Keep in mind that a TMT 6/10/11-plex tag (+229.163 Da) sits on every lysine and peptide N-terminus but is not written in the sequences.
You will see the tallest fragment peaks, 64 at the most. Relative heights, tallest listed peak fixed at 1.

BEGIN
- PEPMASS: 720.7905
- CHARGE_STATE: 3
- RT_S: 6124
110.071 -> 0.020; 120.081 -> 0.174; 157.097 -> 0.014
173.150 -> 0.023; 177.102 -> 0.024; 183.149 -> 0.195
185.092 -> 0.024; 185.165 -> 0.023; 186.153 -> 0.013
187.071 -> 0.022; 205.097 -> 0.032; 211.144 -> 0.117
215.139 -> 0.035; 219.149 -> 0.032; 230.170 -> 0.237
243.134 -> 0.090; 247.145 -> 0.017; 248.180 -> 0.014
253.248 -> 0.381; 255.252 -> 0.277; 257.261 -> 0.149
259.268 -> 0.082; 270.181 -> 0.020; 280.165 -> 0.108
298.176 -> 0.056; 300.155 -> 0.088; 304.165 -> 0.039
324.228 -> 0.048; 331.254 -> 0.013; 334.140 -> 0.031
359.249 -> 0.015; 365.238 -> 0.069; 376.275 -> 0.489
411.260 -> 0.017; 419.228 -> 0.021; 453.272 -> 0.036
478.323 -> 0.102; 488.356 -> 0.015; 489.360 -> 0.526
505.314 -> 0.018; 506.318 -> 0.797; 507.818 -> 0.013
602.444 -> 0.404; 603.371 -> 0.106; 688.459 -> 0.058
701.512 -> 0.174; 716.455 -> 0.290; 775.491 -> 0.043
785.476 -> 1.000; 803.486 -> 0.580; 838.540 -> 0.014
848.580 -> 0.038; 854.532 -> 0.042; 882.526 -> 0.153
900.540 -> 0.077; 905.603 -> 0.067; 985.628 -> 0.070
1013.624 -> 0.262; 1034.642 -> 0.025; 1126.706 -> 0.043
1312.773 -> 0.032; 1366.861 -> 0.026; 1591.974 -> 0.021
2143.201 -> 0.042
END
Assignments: 376.275 = y1 +K | 489.360 = y2 +L | 602.444 = y3 +I | 701.512 = y4 +V | 848.580 = y5 +F | 905.603 = y6 +G | 1034.642 = y7 +E | 506.318 = b2 +YI | 603.371 = b3 +P | 716.455 = b4 +I | 803.486 = b5 +S | 900.540 = b6 +P | 1013.624 = b7 +I | 1126.706 = b8 +L | 1312.773 = b10 +EG | 359.249 = y1-NH3 | 785.476 = b5-H2O | 882.526 = b6-H2O | 365.238 = a1 | 478.323 = a2 | 688.459 = a4 | 775.491 = a5 | 985.628 = a7 | 157.097 = SP-CO internal | 177.102 = GF-CO internal | 183.149 = IP-CO internal | 185.092 = SP internal | 187.071 = EG internal | 205.097 = GF internal | 211.144 = IP internal | 215.139 = LE-CO internal | 219.149 = FV-CO internal | 243.134 = LE internal | 247.145 = FV internal | 280.165 = PIS-H2O internal | 298.176 = PIS internal | 300.155 = LEG internal | 304.165 = GFV internal | 324.228 = IPI internal | 334.140 = EGF internal | 411.260 = IPIS internal | 453.272 = PILE internal | 120.081 = F immonium | 230.170 = whole tag
Assignment: YIPISPILEGFVILK
Confidence: high
PTMs: only the fixed ones
Monoisotopic mass: 2159.3375 Da
Mass error: +5.6 ppm
Intensity explained: 85%
Cleavages seen: 13 of 14
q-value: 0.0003
Source protein: 26S proteasome non-ATPase regulatory subunit 2 homolog (KIW84_073756, A0A9D4VQC8)

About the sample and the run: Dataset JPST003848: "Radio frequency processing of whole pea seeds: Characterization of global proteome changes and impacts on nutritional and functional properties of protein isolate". Source organism: Lathyrus oleraceus subsp. oleraceus. The proteins had been digested by trypsin. The mass spectrometer was Q Exactive.